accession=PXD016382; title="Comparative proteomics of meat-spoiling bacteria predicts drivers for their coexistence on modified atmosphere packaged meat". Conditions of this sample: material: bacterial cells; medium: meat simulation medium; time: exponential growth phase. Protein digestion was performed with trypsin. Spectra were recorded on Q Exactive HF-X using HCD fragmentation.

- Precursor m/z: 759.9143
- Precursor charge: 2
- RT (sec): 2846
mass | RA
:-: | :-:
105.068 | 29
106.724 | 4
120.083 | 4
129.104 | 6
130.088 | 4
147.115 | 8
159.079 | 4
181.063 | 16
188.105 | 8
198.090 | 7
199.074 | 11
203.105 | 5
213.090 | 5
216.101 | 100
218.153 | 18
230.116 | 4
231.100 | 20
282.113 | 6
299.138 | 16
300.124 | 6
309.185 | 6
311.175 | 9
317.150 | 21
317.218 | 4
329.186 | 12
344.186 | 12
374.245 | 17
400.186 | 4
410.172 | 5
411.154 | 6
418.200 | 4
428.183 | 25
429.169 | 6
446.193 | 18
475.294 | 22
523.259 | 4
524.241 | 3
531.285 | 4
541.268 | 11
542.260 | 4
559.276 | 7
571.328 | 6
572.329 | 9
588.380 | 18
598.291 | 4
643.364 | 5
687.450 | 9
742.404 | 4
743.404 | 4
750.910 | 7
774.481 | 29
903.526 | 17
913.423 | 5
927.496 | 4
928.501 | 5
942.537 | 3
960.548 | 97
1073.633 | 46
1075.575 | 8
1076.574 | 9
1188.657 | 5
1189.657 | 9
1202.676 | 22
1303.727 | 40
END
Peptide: SQTELGESVLTGVAK
Probability: 99%
Not ruled out: none
Formula: C64H111N17O25 | Monoisotopic mass: 1517.7937 Da | Precursor mass error: +13.4 ppm | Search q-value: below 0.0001 | Order taken from the database: S1-Q2, G12-V13
Fragment annotation: {"129.104": "y1-H2O+", "130.088": "y1-NH3+", "147.115": "y1+", "159.079": "internal TG", "188.105": "a2+", "198.090": "b2-H2O+", "199.074": "b2-NH3+", "203.105": "internal TE-CO", "213.090": "internal TE-H2O", "216.101": "b2+", "218.153": "y2+", "230.116": "internal QT", "231.100": "internal TE", "299.138": "b3-H2O+", "300.124": "b3-NH3+", "317.150": "b3+", "329.186": "internal TGVA", "344.186": "internal TEL", "374.245": "y4+", "418.200": "a4+", "428.183": "b4-H2O+", "429.169": "b4-NH3+", "446.193": "b4+", "475.294": "y5+", "531.285": "a5+", "541.268": "b5-H2O+", "559.276": "b5+", "588.380": "y6+", "598.291": "b6-H2O+", "643.364": "y13-H2O++", "687.450": "y7+", "750.910": "prec-H2O++", "774.481": "y8+", "903.526": "y9+", "942.537": "y10-H2O+", "960.548": "y10+", "1073.633": "y11+", "1202.676": "y12+", "1303.727": "y13+"}